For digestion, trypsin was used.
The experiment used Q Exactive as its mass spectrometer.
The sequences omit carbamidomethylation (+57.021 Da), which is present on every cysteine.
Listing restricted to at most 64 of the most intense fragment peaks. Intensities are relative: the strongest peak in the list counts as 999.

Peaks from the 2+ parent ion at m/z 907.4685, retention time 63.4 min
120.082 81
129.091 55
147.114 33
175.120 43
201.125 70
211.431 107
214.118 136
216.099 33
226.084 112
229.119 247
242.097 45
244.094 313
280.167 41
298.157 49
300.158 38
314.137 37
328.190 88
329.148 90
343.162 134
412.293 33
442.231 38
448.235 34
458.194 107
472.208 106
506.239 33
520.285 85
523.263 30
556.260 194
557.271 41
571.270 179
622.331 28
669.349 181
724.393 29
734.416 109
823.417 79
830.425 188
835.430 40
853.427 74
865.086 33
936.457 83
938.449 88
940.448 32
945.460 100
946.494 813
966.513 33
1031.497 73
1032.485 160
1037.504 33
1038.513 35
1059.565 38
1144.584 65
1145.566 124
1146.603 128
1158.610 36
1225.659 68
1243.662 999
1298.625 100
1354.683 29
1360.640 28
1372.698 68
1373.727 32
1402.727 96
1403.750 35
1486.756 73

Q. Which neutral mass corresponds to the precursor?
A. Applying (m/z − 1.00728) × 2 yields 1812.922 Da.

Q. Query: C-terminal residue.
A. Lysine (K)

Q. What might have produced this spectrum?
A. IDVNEPSIPDTIEIMK (99%)

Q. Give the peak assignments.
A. y1 147.11, a2 201.13, int(VN) 214.12, int(NE-CO) 216.10, int(NE-H2O) 226.08, b2 229.12, int(NE) 244.09, int(EPS) 314.14, b3 328.19, int(DVN) 329.15, int(VNE) 343.16, b4 442.23, y4 520.29, int(PDTIE) 556.26, b5 571.27, y11(2+) 622.33, int(PDTIEI) 669.35, y6 734.42, y8 946.49, y9 1059.57, y10 1146.60, y11-H2O 1225.66, y11 1243.66, y12-H2O 1354.68, y12 1372.70, y13 1486.76

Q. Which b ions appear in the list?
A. b2, b3, b4 and b5.